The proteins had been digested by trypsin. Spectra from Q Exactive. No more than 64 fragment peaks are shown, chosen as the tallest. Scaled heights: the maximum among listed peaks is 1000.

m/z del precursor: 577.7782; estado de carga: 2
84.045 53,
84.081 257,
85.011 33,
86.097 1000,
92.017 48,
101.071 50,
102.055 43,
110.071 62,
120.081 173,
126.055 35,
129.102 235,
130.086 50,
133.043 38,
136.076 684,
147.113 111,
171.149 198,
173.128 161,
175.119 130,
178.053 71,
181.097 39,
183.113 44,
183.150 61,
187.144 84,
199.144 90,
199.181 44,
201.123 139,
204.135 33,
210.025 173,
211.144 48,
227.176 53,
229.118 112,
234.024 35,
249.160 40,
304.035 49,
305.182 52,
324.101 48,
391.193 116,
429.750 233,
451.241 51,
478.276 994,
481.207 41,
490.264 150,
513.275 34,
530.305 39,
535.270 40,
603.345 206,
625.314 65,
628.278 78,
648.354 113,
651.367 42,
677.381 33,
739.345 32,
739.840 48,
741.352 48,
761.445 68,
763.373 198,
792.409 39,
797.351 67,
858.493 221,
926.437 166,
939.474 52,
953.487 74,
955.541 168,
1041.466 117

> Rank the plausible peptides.
- LDYC(+57.02)LVSER - 99%

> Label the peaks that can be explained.
- 175.119: y1
- 391.193: y3
- 490.264: y4
- 603.345: y5
- 763.373: y6
- 926.437: y7
- 1041.466: y8
- 229.118: b2
- 201.123: a2
- 84.045: immonium E-H2O
- 86.097: immonium L/I
- 102.055: immonium E
- 133.043: immonium C(cam)
- 136.076: immonium Y
Apparently also in the isolation window: VVPPILTETGK, charge 2, m/z 577.34; its peaks: y1 147.113, b2 199.144, y2 204.135, y3 305.182, y5 535.270, y6 648.354, y7 761.445, y8 858.493, y9 955.541